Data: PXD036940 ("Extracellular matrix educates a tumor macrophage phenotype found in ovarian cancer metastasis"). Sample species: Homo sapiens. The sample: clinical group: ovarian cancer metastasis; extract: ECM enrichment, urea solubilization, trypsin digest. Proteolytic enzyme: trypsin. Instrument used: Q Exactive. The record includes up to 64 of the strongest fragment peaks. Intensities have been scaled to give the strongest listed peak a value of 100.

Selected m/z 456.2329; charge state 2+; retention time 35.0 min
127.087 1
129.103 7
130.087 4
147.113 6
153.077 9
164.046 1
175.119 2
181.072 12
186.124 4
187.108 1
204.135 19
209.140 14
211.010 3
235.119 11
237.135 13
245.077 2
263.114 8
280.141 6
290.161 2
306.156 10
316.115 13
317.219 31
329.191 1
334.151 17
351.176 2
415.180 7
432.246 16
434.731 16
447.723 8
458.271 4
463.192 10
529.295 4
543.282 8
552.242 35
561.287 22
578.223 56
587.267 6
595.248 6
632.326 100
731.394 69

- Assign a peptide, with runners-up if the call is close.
  #1 [+43.0058]-HVAEDLGK, 0.90

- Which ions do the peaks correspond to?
  147.113  y1 +K
204.135  y2 +G
317.219  y3 +L
432.246  y4 +D
561.287  y5 +E
632.326  y6 +A
731.394  y7 +V
181.072  b1 +[+43.0058]-H
280.141  b2 +V
351.176  b3 +A
595.248  b5 +ED
129.103  y1-H2O
130.087  y1-NH3
186.124  y2-H2O
187.108  y2-NH3
543.282  y5-H2O
153.077  a1
447.723  p-NH3 2+
245.077  internal ED
316.115  internal AED
415.180  internal VAED

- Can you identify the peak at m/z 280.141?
  At m/z 280.141 the ion is b2, which denotes the first 2 residues (HV), charge 1+.

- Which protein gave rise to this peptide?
  Trifunctional enzyme subunit alpha, mitochondrial (HADHA, P40939), residues 598 to 605.

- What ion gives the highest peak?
  m/z 632.326 = y6; the last 6 residues (AEDLGK), charge 1+.

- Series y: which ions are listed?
  y1, y2, y3, y4, y5, y6 and y7.